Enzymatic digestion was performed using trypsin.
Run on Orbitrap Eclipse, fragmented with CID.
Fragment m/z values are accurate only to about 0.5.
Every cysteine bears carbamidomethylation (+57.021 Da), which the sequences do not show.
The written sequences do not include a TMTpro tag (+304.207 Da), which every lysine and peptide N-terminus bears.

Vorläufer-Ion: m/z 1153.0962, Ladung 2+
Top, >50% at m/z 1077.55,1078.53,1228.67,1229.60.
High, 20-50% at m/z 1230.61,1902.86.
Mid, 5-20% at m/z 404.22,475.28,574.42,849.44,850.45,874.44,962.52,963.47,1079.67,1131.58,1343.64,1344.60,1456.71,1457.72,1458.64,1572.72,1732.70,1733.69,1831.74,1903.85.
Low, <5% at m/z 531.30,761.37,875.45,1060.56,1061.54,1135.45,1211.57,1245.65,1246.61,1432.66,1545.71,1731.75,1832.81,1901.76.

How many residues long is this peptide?
Residues: 18.

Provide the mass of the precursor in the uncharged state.
First m/z − 1.00728, then × 2: 2304.178 Da.

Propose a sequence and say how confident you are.
VAVCDIDPAWLTETASPR
ID confidence: 0.99
Alternatives: none in contention

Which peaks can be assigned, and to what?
{"y5": 531.30, "y7": 761.37, "y8": 874.44, "y9": 1060.56, "y10": 1131.58, "y11": 1228.67, "y12": 1343.64, "y13": 1456.71, "y15": 1731.75, "y17": 1901.76, "b1": 404.22, "b2": 475.28, "b3": 574.42, "b5": 849.44, "b6": 962.52, "b7": 1077.55, "b9": 1245.65, "y11-NH3": 1211.57, "b5 M+1": 850.45}

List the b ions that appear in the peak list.
b1, b2, b3, b5, b6, b7 and b9.

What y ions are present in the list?
y5, y7, y8, y9, y10, y11, y12, y13, y15 and y17.